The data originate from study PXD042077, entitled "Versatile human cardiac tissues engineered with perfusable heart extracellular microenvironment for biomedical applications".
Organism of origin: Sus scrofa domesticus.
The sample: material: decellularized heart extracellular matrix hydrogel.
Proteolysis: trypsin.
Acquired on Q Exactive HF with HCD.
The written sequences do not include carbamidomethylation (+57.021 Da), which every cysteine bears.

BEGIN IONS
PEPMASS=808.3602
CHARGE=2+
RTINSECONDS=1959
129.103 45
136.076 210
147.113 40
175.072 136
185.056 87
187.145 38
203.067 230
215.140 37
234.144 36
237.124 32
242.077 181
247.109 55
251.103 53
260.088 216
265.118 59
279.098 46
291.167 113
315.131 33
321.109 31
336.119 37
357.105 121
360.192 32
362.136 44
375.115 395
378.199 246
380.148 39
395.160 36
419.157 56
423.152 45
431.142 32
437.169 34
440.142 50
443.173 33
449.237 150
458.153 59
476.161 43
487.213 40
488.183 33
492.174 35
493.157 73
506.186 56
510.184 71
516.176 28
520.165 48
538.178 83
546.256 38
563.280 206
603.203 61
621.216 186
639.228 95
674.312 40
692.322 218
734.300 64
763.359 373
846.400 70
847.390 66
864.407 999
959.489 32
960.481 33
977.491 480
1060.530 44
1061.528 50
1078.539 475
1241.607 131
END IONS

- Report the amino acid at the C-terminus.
  K, lysine.

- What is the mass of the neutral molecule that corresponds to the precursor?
  1614.706 Da, where the mass equals 2 times (m/z − 1.00728).

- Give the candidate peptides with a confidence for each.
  {"DSGDYTITAENASGSK": "confident"}

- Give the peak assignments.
  129.103 [y1-H2O], 136.076 [imm(Y)], 147.113 [y1], 175.072 [a2], 185.056 [b2-H2O], 187.145 [int TI-CO], 203.067 [b2], 215.140 [int TI], 234.144 [y2], 237.124 [int YT-CO], 242.077 [b3-H2O], 247.109 [int YT-H2O], 251.103 [int DY-CO], 260.088 [b3], 265.118 [int YT], 279.098 [int DY], 291.167 [y3], 315.131 [int AEN], 336.119 [int GDY], 357.105 [b4-H2O], 360.192 [y4-H2O], 362.136 [int DYT-H2O], 375.115 [b4], 378.199 [y4], 380.148 [int DYT], 423.152 [int SGDY], 437.169 [int GDYT], 449.237 [y5], 510.184 [a5], 520.165 [b5-H2O], 538.178 [b5], 546.256 [y6-NH3], 563.280 [y6], 621.216 [b6-H2O], 639.228 [b6], 674.312 [y7-H2O], 692.322 [y7], 734.300 [b7-H2O], 763.359 [y8], 846.400 [y9-H2O], 864.407 [y9], 959.489 [y10-H2O], 977.491 [y10], 1060.530 [y11-H2O], 1061.528 [y11-H2O 13C], 1078.539 [y11], 1241.607 [y12]